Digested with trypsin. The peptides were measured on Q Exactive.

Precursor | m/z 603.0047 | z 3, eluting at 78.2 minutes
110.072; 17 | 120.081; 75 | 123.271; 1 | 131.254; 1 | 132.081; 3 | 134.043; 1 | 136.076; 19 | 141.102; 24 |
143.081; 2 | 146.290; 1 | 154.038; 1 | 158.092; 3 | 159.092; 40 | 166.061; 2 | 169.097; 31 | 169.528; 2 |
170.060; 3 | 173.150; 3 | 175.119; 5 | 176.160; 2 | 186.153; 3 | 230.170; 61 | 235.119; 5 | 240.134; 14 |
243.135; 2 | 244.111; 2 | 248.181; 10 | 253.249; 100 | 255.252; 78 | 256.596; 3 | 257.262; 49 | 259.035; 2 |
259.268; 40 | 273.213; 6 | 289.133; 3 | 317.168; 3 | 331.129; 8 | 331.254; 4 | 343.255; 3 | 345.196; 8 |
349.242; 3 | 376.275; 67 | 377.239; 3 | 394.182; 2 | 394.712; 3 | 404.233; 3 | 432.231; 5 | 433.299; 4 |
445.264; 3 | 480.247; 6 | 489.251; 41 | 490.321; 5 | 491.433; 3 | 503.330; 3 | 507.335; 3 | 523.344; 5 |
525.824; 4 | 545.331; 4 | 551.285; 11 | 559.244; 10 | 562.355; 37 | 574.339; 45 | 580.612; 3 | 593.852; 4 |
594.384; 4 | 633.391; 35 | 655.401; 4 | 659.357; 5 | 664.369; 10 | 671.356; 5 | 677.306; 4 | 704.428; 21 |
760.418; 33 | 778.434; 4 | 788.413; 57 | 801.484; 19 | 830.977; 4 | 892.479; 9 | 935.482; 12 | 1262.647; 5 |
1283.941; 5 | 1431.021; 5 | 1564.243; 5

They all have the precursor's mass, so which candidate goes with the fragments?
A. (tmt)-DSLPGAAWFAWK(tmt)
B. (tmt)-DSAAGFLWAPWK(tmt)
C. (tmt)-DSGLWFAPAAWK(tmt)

C. Match counts for b and y ions: 5 for A, 4 for B and 10 for C.

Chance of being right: 0.99
Annotated peaks: 120.081 [imm. F] | 159.092 [imm. W] | 230.170 [cleaved tag] | 240.134 [internal APA] | 345.196 [b1] | 376.275 [y1] | 404.233 [a2] | 432.231 [b2] | 489.251 [b3] | 545.331 [y2-NH3] | 562.355 [y2] | 633.391 [y3] | 704.428 [y4] | 760.418 [a5] | 788.413 [b5] | 801.484 [y5] | 935.482 [b6]